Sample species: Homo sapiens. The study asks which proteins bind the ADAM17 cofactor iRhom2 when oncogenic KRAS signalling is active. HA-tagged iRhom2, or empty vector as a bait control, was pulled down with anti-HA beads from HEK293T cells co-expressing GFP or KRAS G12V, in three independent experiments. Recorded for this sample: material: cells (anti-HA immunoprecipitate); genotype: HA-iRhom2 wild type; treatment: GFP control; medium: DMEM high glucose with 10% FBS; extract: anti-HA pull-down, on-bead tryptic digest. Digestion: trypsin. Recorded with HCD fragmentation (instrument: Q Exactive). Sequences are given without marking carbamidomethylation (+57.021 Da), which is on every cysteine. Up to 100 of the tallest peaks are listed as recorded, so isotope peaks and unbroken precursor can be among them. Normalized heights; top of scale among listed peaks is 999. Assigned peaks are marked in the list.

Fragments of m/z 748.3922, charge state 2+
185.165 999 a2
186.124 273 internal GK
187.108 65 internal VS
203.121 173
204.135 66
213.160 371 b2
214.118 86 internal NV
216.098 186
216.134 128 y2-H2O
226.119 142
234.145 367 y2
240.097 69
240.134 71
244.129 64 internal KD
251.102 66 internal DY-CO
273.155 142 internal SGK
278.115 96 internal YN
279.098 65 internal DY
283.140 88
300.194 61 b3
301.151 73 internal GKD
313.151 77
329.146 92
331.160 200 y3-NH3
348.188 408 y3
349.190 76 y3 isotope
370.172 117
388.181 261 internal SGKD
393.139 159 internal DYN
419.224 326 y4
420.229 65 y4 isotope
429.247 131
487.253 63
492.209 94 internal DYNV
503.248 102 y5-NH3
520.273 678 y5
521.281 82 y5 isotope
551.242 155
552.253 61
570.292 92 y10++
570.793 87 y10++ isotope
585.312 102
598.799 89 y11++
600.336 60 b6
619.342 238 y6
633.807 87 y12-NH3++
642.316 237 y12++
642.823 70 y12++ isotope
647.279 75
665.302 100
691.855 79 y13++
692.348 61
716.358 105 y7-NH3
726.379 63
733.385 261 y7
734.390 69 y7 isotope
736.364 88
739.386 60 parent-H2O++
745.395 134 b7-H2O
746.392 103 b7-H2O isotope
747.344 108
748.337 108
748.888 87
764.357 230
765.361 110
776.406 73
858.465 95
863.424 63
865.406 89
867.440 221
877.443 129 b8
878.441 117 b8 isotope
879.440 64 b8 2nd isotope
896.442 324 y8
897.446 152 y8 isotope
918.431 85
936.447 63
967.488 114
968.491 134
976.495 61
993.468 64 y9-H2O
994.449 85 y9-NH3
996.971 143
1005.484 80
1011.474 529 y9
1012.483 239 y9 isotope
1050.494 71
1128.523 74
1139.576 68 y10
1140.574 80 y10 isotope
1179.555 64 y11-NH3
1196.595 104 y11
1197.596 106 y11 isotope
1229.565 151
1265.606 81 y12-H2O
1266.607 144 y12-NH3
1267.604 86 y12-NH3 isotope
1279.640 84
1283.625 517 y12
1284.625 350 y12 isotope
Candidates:
- IVSGKDYNVTANSK (0.99)
Modified residues: none; Mass error: +1.4 ppm; Explained intensity: 71%; Cleavages seen: 12 of 13; Protein match: L-lactate dehydrogenase A chain (LDHA, P00338); Location: 77-90; Observed mass: 1494.770 Da